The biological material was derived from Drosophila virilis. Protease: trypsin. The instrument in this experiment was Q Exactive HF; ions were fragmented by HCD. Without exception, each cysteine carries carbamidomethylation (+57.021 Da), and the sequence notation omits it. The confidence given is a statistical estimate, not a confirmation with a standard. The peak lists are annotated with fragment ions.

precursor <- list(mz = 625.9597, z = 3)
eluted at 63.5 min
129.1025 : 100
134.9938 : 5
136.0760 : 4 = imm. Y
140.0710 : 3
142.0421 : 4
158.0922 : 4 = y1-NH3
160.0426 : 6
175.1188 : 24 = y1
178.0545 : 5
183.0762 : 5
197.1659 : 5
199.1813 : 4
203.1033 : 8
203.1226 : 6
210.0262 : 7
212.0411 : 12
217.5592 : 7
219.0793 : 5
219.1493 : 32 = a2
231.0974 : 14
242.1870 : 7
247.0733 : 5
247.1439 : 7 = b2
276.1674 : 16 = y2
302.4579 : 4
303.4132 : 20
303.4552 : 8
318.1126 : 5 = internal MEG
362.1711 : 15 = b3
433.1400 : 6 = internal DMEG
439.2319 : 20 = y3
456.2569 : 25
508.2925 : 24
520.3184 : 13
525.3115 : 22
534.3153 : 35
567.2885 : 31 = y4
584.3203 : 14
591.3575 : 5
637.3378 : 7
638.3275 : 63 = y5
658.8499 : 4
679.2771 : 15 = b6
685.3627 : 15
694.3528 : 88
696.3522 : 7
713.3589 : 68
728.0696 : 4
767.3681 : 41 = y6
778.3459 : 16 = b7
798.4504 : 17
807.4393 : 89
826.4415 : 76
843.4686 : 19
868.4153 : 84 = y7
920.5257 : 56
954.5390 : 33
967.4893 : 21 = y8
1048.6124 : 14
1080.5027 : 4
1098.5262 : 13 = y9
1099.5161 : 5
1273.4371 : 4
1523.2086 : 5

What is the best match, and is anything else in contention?
FVDMEGVMVTEAQYTR, firm

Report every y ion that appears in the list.
y1, y2, y3, y4, y5, y6, y7, y8 and y9.

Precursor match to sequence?
The calculated m/z equals 625.9587; accordingly, the error equals +1.6 ppm.

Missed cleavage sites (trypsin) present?
None were missed.

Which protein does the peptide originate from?
Nuclear nucleic acid-binding protein C1D (Dvir\GJ18423, B4MCF6), residues 135 to 150.